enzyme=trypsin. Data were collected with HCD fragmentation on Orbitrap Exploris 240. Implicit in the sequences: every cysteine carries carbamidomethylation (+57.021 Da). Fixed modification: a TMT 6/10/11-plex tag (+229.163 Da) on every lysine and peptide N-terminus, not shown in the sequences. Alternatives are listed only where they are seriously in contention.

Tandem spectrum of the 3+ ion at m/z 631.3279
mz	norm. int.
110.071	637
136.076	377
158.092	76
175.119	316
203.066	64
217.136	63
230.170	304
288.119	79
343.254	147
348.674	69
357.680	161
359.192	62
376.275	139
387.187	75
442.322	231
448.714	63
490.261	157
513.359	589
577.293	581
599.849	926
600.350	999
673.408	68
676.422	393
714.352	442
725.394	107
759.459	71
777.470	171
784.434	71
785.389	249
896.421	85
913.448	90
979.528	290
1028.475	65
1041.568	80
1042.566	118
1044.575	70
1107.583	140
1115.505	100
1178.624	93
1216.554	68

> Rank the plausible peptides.
1) LVAYTSDQAHSSVER, probability 99%

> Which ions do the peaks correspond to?
- 175.119: y1
- 490.261: y4
- 577.293: y5
- 714.352: y6
- 357.680: y6++
- 785.389: y7
- 913.448: y8
- 1028.475: y9
- 1115.505: y10
- 1216.554: y11
- 343.254: b1
- 442.322: b2
- 513.359: b3
- 676.422: b4
- 777.470: b5
- 979.528: b7
- 1107.583: b8
- 1178.624: b9
- 158.092: y1-NH3
- 348.674: y6-H2O++
- 896.421: y8-NH3
- 448.714: y8-NH3++
- 759.459: b5-H2O
- 203.066: int. SD
- 110.071: imm. H
- 136.076: imm. Y
- 230.170: whole tag